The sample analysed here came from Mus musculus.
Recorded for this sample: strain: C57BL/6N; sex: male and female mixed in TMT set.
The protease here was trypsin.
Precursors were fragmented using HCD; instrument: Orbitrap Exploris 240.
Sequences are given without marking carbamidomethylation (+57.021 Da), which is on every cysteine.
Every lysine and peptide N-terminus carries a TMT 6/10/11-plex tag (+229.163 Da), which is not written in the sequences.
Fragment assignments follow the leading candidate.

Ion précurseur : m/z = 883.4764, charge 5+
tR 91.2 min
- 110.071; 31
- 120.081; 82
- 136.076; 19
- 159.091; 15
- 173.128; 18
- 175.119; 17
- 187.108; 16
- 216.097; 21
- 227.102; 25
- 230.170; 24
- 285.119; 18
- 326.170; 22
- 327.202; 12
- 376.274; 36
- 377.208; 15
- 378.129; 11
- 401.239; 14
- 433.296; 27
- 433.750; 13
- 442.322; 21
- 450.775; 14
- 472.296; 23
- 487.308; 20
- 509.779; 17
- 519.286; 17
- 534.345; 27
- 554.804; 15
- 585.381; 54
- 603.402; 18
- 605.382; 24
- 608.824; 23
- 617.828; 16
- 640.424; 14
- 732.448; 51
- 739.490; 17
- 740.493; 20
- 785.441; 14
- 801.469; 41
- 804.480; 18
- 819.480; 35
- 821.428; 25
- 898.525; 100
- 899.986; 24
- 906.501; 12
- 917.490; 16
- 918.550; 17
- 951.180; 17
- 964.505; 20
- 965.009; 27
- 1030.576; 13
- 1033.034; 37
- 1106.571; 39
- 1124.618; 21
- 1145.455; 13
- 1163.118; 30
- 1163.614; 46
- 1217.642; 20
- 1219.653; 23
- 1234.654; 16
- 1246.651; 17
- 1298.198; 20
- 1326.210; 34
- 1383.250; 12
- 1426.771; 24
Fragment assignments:
110.071 → Imm-H
120.081 → Imm-F
136.076 → Imm-Y
175.119 → y1
187.108 → SV internal
216.097 → SQ internal
230.170 → intact tag
327.202 → IGGV internal
472.296 → b2
585.381 → b3
732.448 → b4
801.469 → b5-H2O
819.480 → b5
821.428 → y7
899.986 → y13 2+
918.550 → b6
951.180 → y23 3+
964.505 → y14 2+
965.009 → y14 2+ isotope
1033.034 → y15 2+
1106.571 → y16 2+
1163.118 → y17 2+
1163.614 → y17 2+ isotope
1219.653 → y18 2+
1234.654 → b9
1326.210 → y21 2+
Matches:
#1 ELLFSVDNSISQSIGGVILFHETLYQKDSQGNLFR	0.90
Modifications: only the fixed ones
Theoretical neutral mass: 4412.3422 Da
Error: +0.8 ppm
Matched intensity: 50%
Species: Mus musculus
Neutral mass: 4412.346 Da
Residues whose order the peaks leave open: E1-L2, D7-S9, I10-Q12, S13-I14, G15-V17, T23-D28, S29-F34